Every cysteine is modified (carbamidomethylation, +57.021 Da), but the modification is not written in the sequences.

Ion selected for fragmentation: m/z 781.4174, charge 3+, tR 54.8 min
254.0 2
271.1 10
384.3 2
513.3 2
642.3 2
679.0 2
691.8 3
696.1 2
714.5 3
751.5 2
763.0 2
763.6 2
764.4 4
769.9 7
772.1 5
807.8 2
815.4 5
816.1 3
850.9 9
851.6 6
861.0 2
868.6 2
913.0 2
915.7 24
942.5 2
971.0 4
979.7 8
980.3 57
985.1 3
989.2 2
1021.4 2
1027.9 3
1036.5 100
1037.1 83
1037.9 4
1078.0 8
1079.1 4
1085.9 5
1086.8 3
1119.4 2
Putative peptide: NGVLEEASWEEALNLVAEKLK, probability 90%
PTMs: none
Formula: C104H168N26O35
Calculated mass: 2341.2165 Da
Share of listed intensity explained: 54%
Protein: Formate dehydrogenase subunit alpha (fdhF, A0A1F2PKE7)
Location: 283-303
Species: Acetobacterium wieringae
Precursor neutral mass: 2341.230 Da
Order taken from the database: N1-V3, A7-K21
Interpreted peaks: y15^2+ = 850.9 | y16^2+ +E = 915.7 | y17^2+ +E = 980.3 | y18^2+ +L = 1036.5 | b3 +NGV = 271.1 | b4 +L = 384.3 | b5 +E = 513.3 | b6 +E = 642.3 | y17-18^2+ = 971.0

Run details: The study's record names Acetobacterium wieringae and Anaerotignum neopropionicum DSM 3847. Recorded for this sample: strain: Acetobacterium wieringae strain JM + Anaerotignum neopropionicum DSM 3847; material: cell pellet; treatment: carbon monoxide with 20 mM acetate; medium: basal medium with 1 mM formate, 0.1 g/L yeast extract, 20 mM acetate, CO/N2/CO2 (50:30:20) headspace; time: day 4; extract: SDS lysate, in-gel trypsin digest; fraction: gel slice 1. Enzyme: trypsin. The fragmentation method was CID, and the measurements were made on LTQ Orbitrap. Low-resolution MS/MS; allow 0.5 m/z on fragment masses.